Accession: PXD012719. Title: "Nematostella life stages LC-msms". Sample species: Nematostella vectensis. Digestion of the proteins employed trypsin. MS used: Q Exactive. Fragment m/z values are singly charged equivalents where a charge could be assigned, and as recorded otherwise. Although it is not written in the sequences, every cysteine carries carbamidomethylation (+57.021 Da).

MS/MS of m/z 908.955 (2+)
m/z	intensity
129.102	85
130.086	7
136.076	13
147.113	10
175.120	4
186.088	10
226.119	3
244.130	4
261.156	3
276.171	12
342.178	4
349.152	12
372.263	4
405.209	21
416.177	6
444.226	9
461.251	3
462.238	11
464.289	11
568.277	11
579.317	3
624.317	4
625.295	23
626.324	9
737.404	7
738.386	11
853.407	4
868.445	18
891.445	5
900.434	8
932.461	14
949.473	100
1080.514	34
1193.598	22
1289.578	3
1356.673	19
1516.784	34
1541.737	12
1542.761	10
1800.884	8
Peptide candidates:
* FKGQYLMPNIGYGSNK (prob. 99%)
Explained intensity: 82% | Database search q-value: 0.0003 | Source protein: 60S ribosomal protein L32 (NEMVEDRAFT_v1g240738, A7RU93) | Residues: 47-62 | Precursor neutral mass: 1815.895 Da
Interpreted peaks: {"y(1)": 147.113, "y(2)": 261.156, "y(4)": 405.209, "y(5)": 568.277, "y(6)": 625.295, "y(7)": 738.386, "y(9)": 949.473, "y(10)": 1080.514, "y(11)": 1193.598, "y(12)": 1356.673, "y(14)": 1541.737, "b(2)": 276.171, "b(4)": 461.251, "b(5)": 624.317, "b(6)": 737.404, "b(7)": 868.445, "y(1)-18": 129.102, "y(1)-17": 130.086, "y(2)-17": 244.130, "y(9)-17": 932.461, "b(4)-17": 444.226, "prec-17^2+": 900.434, "internal-GQ": 186.088, "internal-GQY": 349.152, "internal-GQYL": 462.238, "immonium Y": 136.076}